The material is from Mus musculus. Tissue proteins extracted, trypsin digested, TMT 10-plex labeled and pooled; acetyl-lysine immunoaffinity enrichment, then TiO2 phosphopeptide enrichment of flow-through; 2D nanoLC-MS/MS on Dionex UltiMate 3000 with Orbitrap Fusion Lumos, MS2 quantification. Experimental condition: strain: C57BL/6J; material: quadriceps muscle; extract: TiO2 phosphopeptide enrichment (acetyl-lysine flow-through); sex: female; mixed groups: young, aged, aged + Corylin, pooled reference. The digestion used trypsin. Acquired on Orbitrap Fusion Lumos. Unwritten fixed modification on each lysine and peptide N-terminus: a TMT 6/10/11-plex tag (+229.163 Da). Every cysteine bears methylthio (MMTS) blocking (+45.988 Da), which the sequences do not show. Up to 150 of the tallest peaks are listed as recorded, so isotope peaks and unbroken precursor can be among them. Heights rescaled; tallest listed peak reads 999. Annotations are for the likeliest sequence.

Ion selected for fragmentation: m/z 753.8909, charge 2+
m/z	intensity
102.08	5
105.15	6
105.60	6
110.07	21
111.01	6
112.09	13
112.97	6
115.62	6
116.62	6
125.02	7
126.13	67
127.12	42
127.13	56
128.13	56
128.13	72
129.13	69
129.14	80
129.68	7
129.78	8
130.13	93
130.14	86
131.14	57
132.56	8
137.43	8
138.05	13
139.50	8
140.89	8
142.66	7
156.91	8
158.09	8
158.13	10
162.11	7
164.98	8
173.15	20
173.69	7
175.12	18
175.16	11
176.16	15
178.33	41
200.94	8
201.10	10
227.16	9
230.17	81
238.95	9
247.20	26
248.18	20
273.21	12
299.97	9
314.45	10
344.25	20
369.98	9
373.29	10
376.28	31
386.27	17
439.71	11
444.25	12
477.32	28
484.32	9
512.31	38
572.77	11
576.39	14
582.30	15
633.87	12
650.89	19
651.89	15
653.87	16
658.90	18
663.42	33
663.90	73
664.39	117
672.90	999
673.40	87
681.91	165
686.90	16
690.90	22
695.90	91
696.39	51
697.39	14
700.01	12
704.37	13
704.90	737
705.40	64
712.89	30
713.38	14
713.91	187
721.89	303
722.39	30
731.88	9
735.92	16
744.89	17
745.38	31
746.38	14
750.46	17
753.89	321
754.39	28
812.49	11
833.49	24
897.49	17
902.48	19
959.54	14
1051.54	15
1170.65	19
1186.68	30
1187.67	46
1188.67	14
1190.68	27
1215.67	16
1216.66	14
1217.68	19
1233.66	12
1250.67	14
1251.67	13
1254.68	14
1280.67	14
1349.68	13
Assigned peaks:
mz,ion
112.09,R-NH3 immonium
126.13,reporter ion
127.12,reporter ion
127.13,reporter ion
128.13,reporter ion
128.13,reporter ion
129.13,reporter ion
129.14,reporter ion
130.13,reporter ion
130.14,reporter ion
131.14,reporter ion
230.17,whole tag
376.28,y(1)
386.27,b(1)
477.32,y(2)
512.31,b(3)-H3PO4
576.39,y(3)
582.30,a(3)
663.42,y(4)
704.90,precursor-H3PO4++
705.40,precursor-H3PO4++ isotope
721.89,precursor-CH4SO++
722.39,precursor-CH4SO++ isotope
744.89,precursor-H2O++
745.38,precursor-NH3++
750.46,y(5)
753.89,precursor++
754.39,precursor++ isotope
833.49,y(6)-CH4SO
897.49,y(6)
Leading candidate: RGS[Phospho]M[Oxidation]SSVTK
Confidence in the match: 99%
Modified residues: phosphorylation on S3 and oxidation on M4
Elemental formula: C53[13C]8H110N15[15N]2O22PS
Theoretical neutral mass: 1505.7679 Da
Precursor mass error: -0.4 ppm
Bond coverage: 7 of 8
Neutral mass: 1505.767 Da
Order taken from the database: G2-S3